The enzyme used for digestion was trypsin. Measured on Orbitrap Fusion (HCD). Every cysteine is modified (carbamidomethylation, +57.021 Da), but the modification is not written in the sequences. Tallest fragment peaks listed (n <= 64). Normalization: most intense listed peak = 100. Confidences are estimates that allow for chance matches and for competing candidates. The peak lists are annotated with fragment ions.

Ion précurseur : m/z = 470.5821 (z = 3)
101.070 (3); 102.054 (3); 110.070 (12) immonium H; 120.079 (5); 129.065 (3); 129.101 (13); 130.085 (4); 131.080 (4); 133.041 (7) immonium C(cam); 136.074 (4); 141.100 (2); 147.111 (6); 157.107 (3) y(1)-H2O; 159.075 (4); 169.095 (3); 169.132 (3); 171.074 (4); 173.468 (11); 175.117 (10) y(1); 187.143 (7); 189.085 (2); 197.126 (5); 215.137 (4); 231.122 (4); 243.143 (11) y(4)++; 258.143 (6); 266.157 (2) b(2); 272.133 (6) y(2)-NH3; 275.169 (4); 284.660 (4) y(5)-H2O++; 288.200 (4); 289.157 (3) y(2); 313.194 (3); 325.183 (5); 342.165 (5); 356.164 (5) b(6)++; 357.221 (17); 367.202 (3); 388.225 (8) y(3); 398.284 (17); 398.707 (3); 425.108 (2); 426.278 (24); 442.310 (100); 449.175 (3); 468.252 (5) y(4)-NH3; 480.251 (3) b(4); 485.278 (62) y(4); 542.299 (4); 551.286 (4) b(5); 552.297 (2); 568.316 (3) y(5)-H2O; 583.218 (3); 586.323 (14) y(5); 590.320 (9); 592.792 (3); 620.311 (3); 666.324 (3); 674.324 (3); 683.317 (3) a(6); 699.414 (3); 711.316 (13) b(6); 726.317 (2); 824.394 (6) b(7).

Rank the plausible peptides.
KHVDACLTPVNR (0.99)

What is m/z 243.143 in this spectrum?
m/z 243.143 is assigned as y(4)++, that is, the last 4 residues (PVNR), charge 2+.

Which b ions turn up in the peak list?
b2, b4, b5, b6 and b7.

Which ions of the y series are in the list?
y1, y2, y3, y4 and y5.

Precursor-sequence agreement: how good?
From the calculated m/z, 470.5821, an error of 0.0 ppm follows.